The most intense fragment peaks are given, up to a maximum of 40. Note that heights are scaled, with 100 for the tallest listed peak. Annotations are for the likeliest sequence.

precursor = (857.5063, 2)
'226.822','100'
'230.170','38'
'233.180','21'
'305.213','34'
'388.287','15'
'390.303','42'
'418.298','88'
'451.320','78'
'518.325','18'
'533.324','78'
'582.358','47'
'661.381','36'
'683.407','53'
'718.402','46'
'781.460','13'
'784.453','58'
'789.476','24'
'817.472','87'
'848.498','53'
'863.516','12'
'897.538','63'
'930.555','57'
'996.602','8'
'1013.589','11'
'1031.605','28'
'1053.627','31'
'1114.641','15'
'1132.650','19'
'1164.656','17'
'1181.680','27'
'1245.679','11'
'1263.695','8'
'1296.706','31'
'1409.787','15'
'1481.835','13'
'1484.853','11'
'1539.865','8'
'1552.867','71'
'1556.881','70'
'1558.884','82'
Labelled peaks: cleaved tag 305.213, a1 390.303, b1 418.298, y1 451.320, b2 533.324, y2 582.358, b3 661.381, y3 683.407, b4 718.402, y4 784.453, a5 789.476, b5 817.472, parent-H2O++ 848.498, y5 897.538, b6 930.555, y6 996.602, b7-H2O 1013.589, b7 1031.605, y7 1053.627, b8-H2O 1114.641, b8 1132.650, y8-NH3 1164.656, y8 1181.680, b9-H2O 1245.679, b9 1263.695, y9 1296.706
Candidate sequences:
* (tmtpro)-IDQGVLTTMK(tmtpro), probability 99%
Mods: a TMTpro tag on the N-terminus and a TMTpro tag on K10
Bonds covered: 9 of 9
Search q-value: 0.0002
Protein match: HD-GYP domain-containing protein (Bd1762, Q6MM79)
Residues: 411-420
Taxon: Bdellovibrio bacteriovorus
Neutral mass: 1712.998 Da

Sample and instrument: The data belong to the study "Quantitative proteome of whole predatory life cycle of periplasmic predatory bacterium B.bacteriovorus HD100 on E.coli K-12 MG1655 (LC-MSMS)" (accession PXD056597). The sample was taken from Bdellovibrio bacteriovorus HD100. Sample conditions: strain: HD100 and K-12 MG1655; material: cell pellet; genotype: wild type; medium: Ca/HEPES buffer. The peptides come from proteins digested with trypsin. Measurements were performed with Orbitrap Fusion Lumos as the instrument.